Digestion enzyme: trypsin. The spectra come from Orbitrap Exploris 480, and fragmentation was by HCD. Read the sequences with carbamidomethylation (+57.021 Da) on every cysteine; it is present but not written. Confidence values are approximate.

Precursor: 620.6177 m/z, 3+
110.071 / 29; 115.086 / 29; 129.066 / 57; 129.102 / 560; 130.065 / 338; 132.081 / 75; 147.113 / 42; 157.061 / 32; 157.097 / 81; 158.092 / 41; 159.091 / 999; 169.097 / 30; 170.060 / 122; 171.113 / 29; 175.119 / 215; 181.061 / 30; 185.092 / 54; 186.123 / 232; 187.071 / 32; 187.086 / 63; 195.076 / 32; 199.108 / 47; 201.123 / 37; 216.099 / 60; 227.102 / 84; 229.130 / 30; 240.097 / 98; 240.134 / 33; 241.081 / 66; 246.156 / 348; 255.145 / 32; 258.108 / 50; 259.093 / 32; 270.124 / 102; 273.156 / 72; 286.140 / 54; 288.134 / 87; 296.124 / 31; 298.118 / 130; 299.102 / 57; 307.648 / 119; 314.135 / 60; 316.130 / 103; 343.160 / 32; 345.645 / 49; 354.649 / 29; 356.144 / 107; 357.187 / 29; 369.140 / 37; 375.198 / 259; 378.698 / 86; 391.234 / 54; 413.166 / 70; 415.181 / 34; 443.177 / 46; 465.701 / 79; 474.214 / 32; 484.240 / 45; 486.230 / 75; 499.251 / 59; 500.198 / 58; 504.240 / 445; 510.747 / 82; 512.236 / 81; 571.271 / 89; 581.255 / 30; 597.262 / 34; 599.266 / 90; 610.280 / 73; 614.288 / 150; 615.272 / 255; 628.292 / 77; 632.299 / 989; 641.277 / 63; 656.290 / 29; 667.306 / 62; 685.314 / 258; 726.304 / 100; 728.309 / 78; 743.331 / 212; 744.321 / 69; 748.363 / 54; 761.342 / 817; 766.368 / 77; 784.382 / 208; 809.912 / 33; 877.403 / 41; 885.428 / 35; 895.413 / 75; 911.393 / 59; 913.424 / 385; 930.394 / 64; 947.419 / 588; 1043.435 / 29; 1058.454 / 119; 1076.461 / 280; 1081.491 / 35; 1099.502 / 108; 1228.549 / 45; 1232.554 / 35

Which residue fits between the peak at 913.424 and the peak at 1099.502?
The separation is 186.078, consistent with tryptophan (W) at residue mass 186.079.

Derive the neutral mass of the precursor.
Taking the proton mass 1.00728 off the m/z and then multiplying by 3 gives 1858.831 Da.

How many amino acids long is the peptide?
16 residues in total.

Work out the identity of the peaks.
129.102 is internal GV-28, 157.097 is internal GV, 158.092 is y1-17, 159.091 is W immonium, 169.097 is b2-17, 175.119 is y1, 185.092 is internal SP, 186.123 is b2, 187.071 is internal EG, 199.108 is internal PE-28, 227.102 is internal PE, 229.130 is y2-17, 240.097 is internal EQ-18, 241.081 is internal EE-18, 246.156 is y2, 255.145 is b3-18, 258.108 is internal EQ, 259.093 is internal EE, 273.156 is b3, 286.140 is internal EGV, 288.134 is internal EW-28, 296.124 is internal SPE-18, 298.118 is internal EW-18, 307.648 is y5-18^2, 314.135 is internal SPE, 316.130 is internal EW, 343.160 is b7^2, 356.144 is internal PEE, 357.187 is y3-18, 375.198 is y3, 413.166 is internal PEEG, 415.181 is internal EEGV, 443.177 is internal SPEE, 465.701 is y7-17^2, 474.214 is y7^2, 486.230 is y4-18, 499.251 is b5, 504.240 is y4, 512.236 is internal PEEGV, 610.280 is b6-18, 614.288 is y5-18, 615.272 is y5-17, 628.292 is b6, 632.299 is y5, 641.277 is internal PEEGVE, 667.306 is b7-18, 685.314 is b7, 743.331 is b13^2, 744.321 is y6-17, 761.342 is y6, 766.368 is b8-18, 784.382 is b8, 885.428 is a9, 895.413 is b9-18, 913.424 is b9, 930.394 is y7-17, 947.419 is y7, 1058.454 is y8-18, 1076.461 is y8, 1081.491 is b10-18, 1099.502 is b10, 1228.549 is b11, 1232.554 is y10

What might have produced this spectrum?
GKSPEEGVEWEQEEAR
Estimated probability: 99%

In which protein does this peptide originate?
Cupin type-1 domain-containing protein (LOC100813415, I1LHP6, Glycine max), residues 668 to 683.